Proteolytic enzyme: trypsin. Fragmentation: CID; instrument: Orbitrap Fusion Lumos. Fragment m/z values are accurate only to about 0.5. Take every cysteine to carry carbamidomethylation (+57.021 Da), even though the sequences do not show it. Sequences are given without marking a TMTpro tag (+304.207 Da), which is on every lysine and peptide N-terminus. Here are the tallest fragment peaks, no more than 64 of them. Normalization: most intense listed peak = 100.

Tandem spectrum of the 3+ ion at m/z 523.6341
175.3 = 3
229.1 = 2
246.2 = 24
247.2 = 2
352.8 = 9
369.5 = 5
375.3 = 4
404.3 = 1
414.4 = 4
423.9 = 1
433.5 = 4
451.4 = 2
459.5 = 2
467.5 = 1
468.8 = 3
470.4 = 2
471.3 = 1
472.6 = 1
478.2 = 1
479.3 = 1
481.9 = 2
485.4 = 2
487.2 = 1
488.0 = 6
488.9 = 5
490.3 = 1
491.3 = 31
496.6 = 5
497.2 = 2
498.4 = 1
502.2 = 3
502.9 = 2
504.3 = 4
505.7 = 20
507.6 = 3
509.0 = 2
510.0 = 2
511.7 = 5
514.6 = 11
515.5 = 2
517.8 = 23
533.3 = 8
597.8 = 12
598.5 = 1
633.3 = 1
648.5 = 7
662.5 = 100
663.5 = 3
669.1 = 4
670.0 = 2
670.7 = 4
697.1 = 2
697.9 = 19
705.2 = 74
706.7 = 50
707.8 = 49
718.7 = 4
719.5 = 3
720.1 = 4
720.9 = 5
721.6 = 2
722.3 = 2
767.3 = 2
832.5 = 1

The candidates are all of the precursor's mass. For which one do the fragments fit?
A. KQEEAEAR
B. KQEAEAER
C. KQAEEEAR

Result: C, KQAEEEAR. Counting the matched b and y ions gives 10 for A, 11 for B and 14 for C.

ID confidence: 99%
Identified fragments: y1+ = 175.3; y2-NH3+ = 229.1; y2+ = 246.2; y6++ = 352.8; y3+ = 375.3; y4+ = 504.3; precursor-H2O+++ = 517.8; b4++ = 533.3; b5++ = 597.8; b6++ = 662.5; b7++ = 697.9